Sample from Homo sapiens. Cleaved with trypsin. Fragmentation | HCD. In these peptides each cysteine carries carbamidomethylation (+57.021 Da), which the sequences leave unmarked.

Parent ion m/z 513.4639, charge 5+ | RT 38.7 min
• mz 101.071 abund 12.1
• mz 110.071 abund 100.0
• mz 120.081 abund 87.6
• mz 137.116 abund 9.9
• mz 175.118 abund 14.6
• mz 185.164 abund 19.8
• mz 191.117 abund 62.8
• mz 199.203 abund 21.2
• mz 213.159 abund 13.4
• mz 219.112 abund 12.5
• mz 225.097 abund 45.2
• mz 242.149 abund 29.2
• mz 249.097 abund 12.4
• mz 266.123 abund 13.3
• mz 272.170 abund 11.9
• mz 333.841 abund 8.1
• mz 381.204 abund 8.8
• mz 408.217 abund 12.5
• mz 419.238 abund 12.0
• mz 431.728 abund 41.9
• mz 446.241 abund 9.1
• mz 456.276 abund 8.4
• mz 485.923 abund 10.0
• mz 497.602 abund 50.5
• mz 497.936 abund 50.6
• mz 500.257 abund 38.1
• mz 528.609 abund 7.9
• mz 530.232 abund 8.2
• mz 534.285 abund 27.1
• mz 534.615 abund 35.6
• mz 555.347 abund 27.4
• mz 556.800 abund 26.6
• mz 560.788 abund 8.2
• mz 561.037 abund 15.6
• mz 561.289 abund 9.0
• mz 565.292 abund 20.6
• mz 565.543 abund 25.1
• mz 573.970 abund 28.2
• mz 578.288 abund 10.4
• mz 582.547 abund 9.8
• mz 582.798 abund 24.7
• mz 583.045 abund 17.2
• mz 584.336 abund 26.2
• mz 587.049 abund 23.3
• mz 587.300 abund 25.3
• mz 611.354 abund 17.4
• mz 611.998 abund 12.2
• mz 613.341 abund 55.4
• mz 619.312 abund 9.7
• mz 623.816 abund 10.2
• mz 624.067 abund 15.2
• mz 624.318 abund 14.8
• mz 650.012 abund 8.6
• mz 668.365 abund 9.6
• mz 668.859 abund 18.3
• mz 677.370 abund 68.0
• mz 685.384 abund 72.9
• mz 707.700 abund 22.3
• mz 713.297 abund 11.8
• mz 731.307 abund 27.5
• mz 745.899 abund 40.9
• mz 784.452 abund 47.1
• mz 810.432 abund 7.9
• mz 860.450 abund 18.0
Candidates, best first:
  AFSHSSNLTQHQLLHTGERPFR [very high, 99%]
Modifications: none
Elemental formula: C112H171N37O33
Calculated monoisotopic mass: 2562.2840 Da
Intensity explained: 58%
Protein match: Zinc finger protein 324A (ZNF324, O75467)
Position in protein: 433-454
Species: Homo sapiens
Observed mass: 2562.283 Da
Ion assignments: H immonium = 110.07 | F immonium = 120.08 | y11++ = 677.37 | a2 = 191.12 | y10++ = 613.34 | y12+++ isotope = 497.94 | y12+++ = 497.60 | int. SH = 225.10 | y7++ = 431.73 | y12++ = 745.90 | y8++ = 500.26 | int. QL = 242.15 | y14+++ = 573.97 | b7 = 731.31 | y9++ = 556.80 | y18+++ = 707.70 | y11-NH3++ = 668.86 | y14++ = 860.45 | y1 = 175.12 | int. QH = 266.12 | b2 = 219.11 | Q immonium = 101.07 | y3 = 419.24 | b7-H2O = 713.30 | y11-H2O++ = 668.37 | y6++ = 381.20 | b5 = 530.23 | y8+++ = 333.84